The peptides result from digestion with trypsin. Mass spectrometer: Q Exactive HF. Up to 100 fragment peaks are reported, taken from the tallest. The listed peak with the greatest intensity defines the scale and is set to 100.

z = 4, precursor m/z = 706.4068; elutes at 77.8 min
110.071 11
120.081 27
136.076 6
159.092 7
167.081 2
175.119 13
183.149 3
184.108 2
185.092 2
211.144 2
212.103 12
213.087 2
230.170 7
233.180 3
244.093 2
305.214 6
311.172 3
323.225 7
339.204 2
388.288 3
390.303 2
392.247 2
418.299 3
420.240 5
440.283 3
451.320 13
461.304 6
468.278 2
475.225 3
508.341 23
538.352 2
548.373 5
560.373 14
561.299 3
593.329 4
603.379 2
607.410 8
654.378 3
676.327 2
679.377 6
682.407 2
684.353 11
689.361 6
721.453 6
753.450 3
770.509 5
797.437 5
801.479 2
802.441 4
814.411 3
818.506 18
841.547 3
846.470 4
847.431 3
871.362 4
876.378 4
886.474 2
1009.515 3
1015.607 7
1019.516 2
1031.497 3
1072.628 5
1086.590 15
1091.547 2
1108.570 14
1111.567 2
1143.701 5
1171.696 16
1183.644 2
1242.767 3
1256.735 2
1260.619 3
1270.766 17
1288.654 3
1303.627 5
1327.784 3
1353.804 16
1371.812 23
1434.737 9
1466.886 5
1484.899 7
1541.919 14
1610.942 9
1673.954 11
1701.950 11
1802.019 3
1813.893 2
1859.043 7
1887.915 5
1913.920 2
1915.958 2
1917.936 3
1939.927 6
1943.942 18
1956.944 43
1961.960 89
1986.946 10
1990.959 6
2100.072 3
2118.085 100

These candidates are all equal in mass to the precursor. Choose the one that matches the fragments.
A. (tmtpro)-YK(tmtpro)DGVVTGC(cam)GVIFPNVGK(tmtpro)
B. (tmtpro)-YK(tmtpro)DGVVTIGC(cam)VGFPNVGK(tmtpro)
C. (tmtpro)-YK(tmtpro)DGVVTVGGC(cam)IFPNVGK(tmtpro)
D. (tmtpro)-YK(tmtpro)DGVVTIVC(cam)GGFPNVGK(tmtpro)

The answer is B, (tmtpro)-YK(tmtpro)DGVVTIGC(cam)VGFPNVGK(tmtpro). The b and y ion matches total 11 for A, 14 for B, 11 for C and 12 for D.

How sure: secure
Fragment matches: 120.08 -> imm. F, 136.08 -> imm. Y, 305.21 -> whole tag, 311.17 -> internal PNV, 440.28 -> a1, 451.32 -> y1, 468.28 -> b1, 508.34 -> y2, 607.41 -> y3, 721.45 -> y4, 801.48 -> y5-NH3, 818.51 -> y5, 1015.61 -> b3, 1072.63 -> b4, 1143.70 -> a5, 1171.70 -> b5, 1242.77 -> a6, 1270.77 -> b6, 1353.80 -> b7-H2O, 1371.81 -> b7, 1466.89 -> b8-H2O, 1484.90 -> b8, 1541.92 -> b9, 1673.95 -> a10, 1701.95 -> b10